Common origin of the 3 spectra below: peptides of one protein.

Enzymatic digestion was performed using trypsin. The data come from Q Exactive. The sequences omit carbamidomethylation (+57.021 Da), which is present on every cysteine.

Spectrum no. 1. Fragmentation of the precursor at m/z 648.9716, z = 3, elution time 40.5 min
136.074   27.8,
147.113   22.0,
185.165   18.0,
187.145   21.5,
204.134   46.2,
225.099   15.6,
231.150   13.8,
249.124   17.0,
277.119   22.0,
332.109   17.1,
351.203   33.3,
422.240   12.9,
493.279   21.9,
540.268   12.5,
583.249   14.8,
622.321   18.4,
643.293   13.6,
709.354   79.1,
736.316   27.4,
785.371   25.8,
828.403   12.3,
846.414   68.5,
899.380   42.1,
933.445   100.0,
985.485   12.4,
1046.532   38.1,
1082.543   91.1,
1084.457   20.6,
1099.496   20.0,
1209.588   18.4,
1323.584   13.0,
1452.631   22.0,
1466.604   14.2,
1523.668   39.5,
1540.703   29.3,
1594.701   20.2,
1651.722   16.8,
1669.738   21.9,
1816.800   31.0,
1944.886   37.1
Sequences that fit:
  KFESDEYLSHSEAAFGK (prob. 99%)
Annotated peaks: 136.07 immonium Y, 147.11 y1+, 204.13 y2+, 225.10 internal SH, 249.12 internal FE-CO, 277.12 internal FE, 332.11 internal ESD, 351.20 y3+, 422.24 y4+, 493.28 y5+, 622.32 y6+, 643.29 precursor-NH3+++, 709.35 y7+, 736.32 b6+, 828.40 y8-H2O+, 846.41 y8+, 899.38 b7+, 933.45 y9+, 1046.53 y10+, 1099.50 b9+, 1209.59 y11+, 1323.58 b11+, 1452.63 b12+, 1523.67 b13+, 1540.70 y14+, 1594.70 b14+, 1651.72 y15-H2O+, 1669.74 y15+, 1816.80 y16+

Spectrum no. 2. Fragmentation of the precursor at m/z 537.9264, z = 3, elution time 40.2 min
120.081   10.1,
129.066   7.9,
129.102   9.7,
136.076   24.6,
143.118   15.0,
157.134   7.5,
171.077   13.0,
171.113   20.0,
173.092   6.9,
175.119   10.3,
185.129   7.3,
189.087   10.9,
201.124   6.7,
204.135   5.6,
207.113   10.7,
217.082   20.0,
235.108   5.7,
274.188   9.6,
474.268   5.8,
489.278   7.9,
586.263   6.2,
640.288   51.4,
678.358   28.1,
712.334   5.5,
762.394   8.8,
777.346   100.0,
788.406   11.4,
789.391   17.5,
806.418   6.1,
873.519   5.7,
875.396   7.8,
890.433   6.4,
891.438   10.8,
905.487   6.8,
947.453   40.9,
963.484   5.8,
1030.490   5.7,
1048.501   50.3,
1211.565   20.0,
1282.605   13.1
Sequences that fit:
  TDIAYTGIHGNYMR (prob. 99%)
Annotated peaks: 136.08 immonium Y, 143.12 internal GI-CO, 157.13 internal IA-CO, 171.11 internal GI, 175.12 y1+, 185.13 internal IA, 189.09 a2+, 207.11 internal AY-CO, 217.08 b2+, 235.11 internal AY, 640.29 y5+, 777.35 y6+, 890.43 y7+, 947.45 y8+, 1030.49 y9-H2O+, 1048.50 y9+, 1211.57 y10+, 1282.61 y11+

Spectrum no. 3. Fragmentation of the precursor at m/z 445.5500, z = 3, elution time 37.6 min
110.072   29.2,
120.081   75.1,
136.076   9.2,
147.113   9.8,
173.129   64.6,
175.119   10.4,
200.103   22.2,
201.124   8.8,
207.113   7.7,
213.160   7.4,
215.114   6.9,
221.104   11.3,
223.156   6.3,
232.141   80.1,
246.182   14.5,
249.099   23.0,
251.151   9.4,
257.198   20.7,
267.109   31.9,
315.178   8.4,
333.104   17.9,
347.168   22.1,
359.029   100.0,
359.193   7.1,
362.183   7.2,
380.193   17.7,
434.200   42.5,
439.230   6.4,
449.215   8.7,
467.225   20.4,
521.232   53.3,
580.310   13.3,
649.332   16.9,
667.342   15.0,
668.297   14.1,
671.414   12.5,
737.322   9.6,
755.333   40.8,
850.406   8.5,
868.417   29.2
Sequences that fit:
  SLEHLSFSSDGR (prob. 99%)
Annotated peaks: 110.07 immonium H, 120.08 immonium F, 173.13 a2+, 175.12 y1+, 201.12 b2+, 215.11 y2-NH3+, 223.16 internal HL-CO, 232.14 y2+, 249.10 internal EH-H2O, 251.15 internal HL, 267.11 internal EH, 347.17 y3+, 362.18 internal LEH-H2O, 380.19 internal LEH, 434.20 y4+, 439.23 a4+, 449.22 b4-H2O+, 467.23 b4+, 521.23 y5+, 580.31 b5+, 649.33 b6-H2O+, 667.34 b6+, 668.30 y6+, 737.32 y7-H2O+, 755.33 y7+, 850.41 y8-H2O+, 868.42 y8+

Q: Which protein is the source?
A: Uncharacterized protein (FUT82_15435, A0A0B7GUU1, Treponema phagedenis).

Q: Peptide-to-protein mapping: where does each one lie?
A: SLEHLSFSSDGR (306-317), KFESDEYLSHSEAAFGK (344-360), TDIAYTGIHGNYMR (514-527).

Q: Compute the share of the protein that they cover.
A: The protein has 964 residues and they cover 43 of them (4%).